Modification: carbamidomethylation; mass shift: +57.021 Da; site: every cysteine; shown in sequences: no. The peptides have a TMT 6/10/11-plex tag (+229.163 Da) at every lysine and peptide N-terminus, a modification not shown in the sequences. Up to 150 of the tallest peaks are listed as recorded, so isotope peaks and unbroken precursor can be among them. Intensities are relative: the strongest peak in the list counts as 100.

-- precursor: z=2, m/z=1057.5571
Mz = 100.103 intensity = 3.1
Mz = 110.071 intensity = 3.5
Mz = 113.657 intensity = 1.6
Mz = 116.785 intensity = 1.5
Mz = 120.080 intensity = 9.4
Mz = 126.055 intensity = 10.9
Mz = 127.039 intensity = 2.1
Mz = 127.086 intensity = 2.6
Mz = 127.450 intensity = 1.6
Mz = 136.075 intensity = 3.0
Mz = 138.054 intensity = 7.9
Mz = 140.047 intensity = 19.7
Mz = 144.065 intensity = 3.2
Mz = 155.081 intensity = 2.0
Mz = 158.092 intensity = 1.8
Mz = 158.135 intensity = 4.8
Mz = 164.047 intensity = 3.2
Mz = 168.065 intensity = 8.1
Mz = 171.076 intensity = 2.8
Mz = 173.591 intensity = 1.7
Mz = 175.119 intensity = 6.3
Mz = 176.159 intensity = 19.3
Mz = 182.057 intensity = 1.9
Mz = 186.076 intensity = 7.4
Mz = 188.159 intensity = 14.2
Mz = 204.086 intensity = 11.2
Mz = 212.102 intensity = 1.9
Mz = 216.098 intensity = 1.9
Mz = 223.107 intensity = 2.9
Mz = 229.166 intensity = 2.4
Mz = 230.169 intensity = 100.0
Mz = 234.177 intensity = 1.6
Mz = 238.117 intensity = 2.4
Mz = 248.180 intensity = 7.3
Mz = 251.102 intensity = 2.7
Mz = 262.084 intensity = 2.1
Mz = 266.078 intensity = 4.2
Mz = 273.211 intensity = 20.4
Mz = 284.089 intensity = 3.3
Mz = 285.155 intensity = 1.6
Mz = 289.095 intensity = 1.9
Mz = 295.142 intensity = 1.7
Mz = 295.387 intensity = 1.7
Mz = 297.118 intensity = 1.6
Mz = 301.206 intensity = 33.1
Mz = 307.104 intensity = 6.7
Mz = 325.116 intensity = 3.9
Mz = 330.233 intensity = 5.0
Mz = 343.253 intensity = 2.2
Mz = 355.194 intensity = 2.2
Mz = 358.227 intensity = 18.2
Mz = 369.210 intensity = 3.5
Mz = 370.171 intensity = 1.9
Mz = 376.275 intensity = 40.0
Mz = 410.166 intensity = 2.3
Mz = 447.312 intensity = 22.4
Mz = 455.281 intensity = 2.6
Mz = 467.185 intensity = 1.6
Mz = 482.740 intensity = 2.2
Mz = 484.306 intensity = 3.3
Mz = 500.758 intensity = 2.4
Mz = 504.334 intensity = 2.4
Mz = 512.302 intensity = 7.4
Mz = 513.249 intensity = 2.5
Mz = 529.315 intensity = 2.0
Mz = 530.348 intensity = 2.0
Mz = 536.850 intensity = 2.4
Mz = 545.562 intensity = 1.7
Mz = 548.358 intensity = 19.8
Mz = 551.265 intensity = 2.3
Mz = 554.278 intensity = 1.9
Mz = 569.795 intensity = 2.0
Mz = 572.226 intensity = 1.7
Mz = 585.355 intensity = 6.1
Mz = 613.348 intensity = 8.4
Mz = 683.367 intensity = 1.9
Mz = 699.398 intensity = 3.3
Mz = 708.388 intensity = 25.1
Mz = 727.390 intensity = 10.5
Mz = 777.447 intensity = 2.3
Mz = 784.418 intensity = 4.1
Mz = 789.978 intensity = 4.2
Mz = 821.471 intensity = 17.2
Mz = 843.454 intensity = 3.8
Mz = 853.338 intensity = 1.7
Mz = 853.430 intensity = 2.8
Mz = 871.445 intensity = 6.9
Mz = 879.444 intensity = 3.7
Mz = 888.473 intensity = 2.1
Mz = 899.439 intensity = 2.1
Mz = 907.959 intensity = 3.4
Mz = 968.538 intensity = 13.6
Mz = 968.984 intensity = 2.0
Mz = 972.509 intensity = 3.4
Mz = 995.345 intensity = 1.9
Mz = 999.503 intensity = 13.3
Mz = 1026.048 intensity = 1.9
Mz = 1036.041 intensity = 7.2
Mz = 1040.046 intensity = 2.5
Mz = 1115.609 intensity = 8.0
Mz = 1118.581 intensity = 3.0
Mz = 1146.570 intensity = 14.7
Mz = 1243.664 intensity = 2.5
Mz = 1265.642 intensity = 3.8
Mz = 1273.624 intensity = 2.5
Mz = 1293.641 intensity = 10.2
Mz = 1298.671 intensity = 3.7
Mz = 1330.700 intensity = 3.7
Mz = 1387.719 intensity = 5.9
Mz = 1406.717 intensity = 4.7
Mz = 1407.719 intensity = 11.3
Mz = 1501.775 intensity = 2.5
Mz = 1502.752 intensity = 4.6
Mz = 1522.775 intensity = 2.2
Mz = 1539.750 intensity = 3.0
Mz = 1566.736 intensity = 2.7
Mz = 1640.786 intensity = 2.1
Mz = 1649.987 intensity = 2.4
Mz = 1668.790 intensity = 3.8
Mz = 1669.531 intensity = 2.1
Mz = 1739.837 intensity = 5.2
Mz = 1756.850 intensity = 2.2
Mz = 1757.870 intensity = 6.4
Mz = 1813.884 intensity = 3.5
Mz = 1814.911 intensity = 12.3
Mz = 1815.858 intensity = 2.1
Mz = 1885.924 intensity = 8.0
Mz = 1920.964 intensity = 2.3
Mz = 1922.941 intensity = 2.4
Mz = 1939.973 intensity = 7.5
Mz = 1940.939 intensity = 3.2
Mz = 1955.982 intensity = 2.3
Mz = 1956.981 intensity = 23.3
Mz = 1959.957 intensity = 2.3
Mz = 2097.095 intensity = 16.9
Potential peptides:
1) AGPGTNGSQFFLCTAK, 0.99
Mods: only the fixed ones | Precursor error: -1.7 ppm | Explained intensity: 54% | Bonds covered: 15 of 15 | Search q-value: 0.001 | Species: Nematostella vectensis | Neutral mass: 2113.100 Da | Peptide ends: one end was not made by the enzyme | Order not shown by the fragments: none
Annotation:
* 230.17 = intact tag
* 376.28 = y1
* 301.21 = b1
* 708.39 = y4
* 447.31 = y2
* 273.21 = a1
* 548.36 = y3
* 358.23 = b2
* 821.47 = y5
* 1146.57 = b10
* 968.54 = y6
* 999.50 = b9
* 727.39 = b6
* 1293.64 = b11
* 120.08 = imm. F
* 613.35 = b5
* 1115.61 = y7
* 512.30 = b4
* 871.45 = b8
* 585.36 = a5
* 1387.72 = y10
* 330.23 = a2
* 1406.72 = b12
* 784.42 = b7
* 843.45 = a8
* 1265.64 = a11
* 1330.70 = y9
* 699.40 = a6
* 484.31 = a4
* 1118.58 = a10
* 853.43 = b8-H2O
* 1566.74 = b13
* 127.09 = internal GP-CO
* 455.28 = b3
* 1243.66 = y8
* 1501.78 = y11
* 262.08 = internal CT
* 530.35 = y3-H2O
* 155.08 = internal GP
* 216.10 = internal TN
* 370.17 = internal PGTN
* 212.10 = internal GPG
* 295.14 = internal FF

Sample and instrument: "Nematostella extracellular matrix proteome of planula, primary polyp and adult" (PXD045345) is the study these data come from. Sample species: Nematostella vectensis. Recorded for this sample: material: decellularized mesoglea (extracellular matrix). The proteins had been digested by trypsin. The peptides were measured on Q Exactive.